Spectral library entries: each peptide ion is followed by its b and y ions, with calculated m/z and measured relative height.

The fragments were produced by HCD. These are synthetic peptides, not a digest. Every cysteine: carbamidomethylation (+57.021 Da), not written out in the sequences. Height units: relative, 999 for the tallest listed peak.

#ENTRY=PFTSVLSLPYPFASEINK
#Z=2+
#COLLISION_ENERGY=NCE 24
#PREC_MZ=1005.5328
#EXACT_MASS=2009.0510
Peak m/z	intensity	ion
147.113	13	y1
245.128	75	b2
261.156	57	y2
346.176	163	b3
374.240	33	y3
433.208	90	b4
503.282	31	y4
532.277	195	b5
590.314	60	y5
645.361	235	b6
661.352	38	y6
732.393	143	b7
808.420	5	y7
845.477	125	b8
883.472	8	y16^2
905.473	197	y8
942.529	12	b9
1068.536	23	y9
1105.593	28	b10
1165.589	999	y10
1278.673	152	y11
1349.714	9	b12
1365.705	257	y12
1420.751	8	b13
1478.789	187	y13
1577.857	21	y14
1636.826	4	b15
1664.889	23	y15
1765.937	13	y16

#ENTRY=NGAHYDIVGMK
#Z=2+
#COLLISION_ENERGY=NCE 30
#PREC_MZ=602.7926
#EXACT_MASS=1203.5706
Peak m/z	intensity	ion
147.113	767	y1
172.072	128	b2
278.153	152	y2
335.175	434	y3
380.168	305	b4
434.243	115	y4
481.742	999	y8^2
517.260	420	y9^2
543.231	110	b5
545.771	509	y10^2
547.327	120	y5
658.258	103	b6
662.354	185	y6
771.342	151	b7
825.417	713	y7
870.410	209	b8
927.432	352	b9
962.476	651	y8

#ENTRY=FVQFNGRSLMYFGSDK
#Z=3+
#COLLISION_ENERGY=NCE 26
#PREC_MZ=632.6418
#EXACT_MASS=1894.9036
Peak m/z	intensity	ion
147.113	28	y1
247.144	122	b2
358.666	7	y6^2
375.203	54	b3
406.193	28	y4
553.262	35	y5
630.806	28	y11^2
687.827	88	y12^2
716.325	57	y6
761.361	392	y13^2
817.893	49	b14^2
825.391	999	y14^2
847.365	45	y7
874.925	111	y15^2

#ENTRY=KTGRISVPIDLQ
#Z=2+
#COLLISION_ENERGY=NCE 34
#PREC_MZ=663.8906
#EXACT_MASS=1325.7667
Peak m/z	intensity	ion
147.076	999	y1
230.150	11	b2
260.160	354	y2
371.732	69	b7^2
375.187	59	y3
420.259	185	b8^2
443.272	48	b4
476.801	89	b9^2
488.271	13	y4
520.809	7	y9^2
534.314	592	b10^2
556.357	17	b5
585.324	248	y5
590.856	138	b11^2
643.389	55	b6
742.457	539	b7
839.510	31	b8
952.594	168	b9
1067.621	617	b10
1097.631	26	y10
1180.705	123	b11
1198.679	42	y11

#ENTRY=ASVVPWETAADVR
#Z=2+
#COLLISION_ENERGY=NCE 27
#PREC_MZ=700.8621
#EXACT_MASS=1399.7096
Peak m/z	intensity	ion
159.076	16	b2
175.119	13	y1
258.145	480	b3
274.187	201	y2
357.213	180	b4
389.214	10	y3
454.266	8	b5
460.251	15	y4
474.233	11	y8^2
522.759	671	y9^2
531.289	24	y5
572.293	102	y10^2
632.336	60	y6
640.345	3	b6
761.379	79	y7
769.388	4	b7
941.473	2	b9
947.458	59	y8
1044.511	999	y9
1127.537	2	b11
1143.579	35	y10
1242.648	5	y11

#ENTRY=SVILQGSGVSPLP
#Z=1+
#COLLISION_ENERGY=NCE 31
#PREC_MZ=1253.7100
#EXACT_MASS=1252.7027
Peak m/z	intensity	ion
300.192	128	b3
326.207	126	y3
413.276	141	b4
569.329	186	y6
685.388	152	b7
742.409	306	b8
841.478	464	b9
928.510	999	b10
1025.563	112	b11
1138.647	521	b12